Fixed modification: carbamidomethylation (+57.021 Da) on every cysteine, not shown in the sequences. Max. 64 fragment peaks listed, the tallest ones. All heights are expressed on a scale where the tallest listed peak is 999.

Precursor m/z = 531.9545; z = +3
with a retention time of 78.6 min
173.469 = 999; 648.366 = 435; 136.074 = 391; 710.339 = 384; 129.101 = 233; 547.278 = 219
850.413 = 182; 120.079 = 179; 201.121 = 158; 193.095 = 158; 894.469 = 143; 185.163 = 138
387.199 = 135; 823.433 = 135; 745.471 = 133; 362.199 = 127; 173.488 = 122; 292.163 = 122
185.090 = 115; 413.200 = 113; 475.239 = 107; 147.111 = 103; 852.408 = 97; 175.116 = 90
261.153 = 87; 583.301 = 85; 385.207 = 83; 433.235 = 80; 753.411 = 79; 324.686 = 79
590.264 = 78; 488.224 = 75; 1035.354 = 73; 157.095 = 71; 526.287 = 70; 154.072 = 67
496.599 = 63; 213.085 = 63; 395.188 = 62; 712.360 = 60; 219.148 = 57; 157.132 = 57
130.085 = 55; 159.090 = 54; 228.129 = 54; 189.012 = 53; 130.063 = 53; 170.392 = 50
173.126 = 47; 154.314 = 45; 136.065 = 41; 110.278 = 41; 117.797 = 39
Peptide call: ETSIIGVALYNATNK
ID confidence: near certain
Not ruled out: none
Modifications: none; Formula: C70H116N18O24; Bonds covered: 6 of 14; Order not fixed by the main ion series: E1-L9
Annotation:
| m/z | ion |
|---|---|
| 147.111 | y1 +K |
| 261.153 | y2 +N |
| 362.199 | y3 +T |
| 433.235 | y4 +A |
| 547.278 | y5 +N |
| 710.339 | y6 +Y |
| 129.101 | y1-H2O |
| 130.085 | y1-NH3 |
| 213.085 | b2-H2O |
| 413.200 | b4-H2O |
| 526.287 | b5-H2O |
| 583.301 | b6-H2O |
| 753.411 | b8-H2O |
| 228.129 | internal GVA |
| 136.074 | imm. Y |

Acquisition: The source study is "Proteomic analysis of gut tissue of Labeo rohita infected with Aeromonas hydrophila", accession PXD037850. The sample was sourced from Labeo rohita. Protease used: trypsin. Acquisition details: instrument Orbitrap Fusion, fragmentation HCD.